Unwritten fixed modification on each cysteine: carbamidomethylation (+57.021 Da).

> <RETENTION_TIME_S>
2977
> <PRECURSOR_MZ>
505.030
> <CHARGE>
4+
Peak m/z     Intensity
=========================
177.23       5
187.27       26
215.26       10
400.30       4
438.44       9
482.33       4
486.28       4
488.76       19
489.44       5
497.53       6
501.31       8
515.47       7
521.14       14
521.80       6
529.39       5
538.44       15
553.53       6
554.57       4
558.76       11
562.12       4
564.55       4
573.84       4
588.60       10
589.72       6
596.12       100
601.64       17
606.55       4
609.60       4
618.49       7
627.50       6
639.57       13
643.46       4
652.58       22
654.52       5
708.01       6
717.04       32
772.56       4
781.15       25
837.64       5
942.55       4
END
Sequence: TLEIKELDVTSQESIRR [0.99]
PTMs: none
Theoretical neutral mass: 2016.0851 Da
Backbone bonds with an ion: 10 of 16
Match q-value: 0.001
Taxon: Pogona vitticeps
Measured neutral mass: 2016.091 Da
Order not fixed by the main ion series: S11-R17
Fragment annotation:
mz,ion
596.12,y10^2+
717.04,y12^2+
187.27,a2
781.15,y13^2+
652.58,y11^2+
488.76,y8^2+
601.64,y15^3+
538.44,y9^2+
521.14,y13^3+ or b9^2+
639.57,y16^3+
558.76,y14^3+
215.26,b2
438.44,y7^2+
837.64,y14^2+
942.55,b8

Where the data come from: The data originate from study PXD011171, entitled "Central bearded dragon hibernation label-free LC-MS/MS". Sample source (organism): Pogona vitticeps. Tissue homogenized in RIPA buffer with protease inhibitors, trypsin digestion, nanoLC C18 60 min gradient, Orbitrap Fusion Lumos positive DDA, HCD with ion-trap MS2, label-free quantification, Mascot search. enzyme=trypsin. Recorded on Orbitrap Fusion Lumos. Fragment m/z values are accurate only to about 0.5.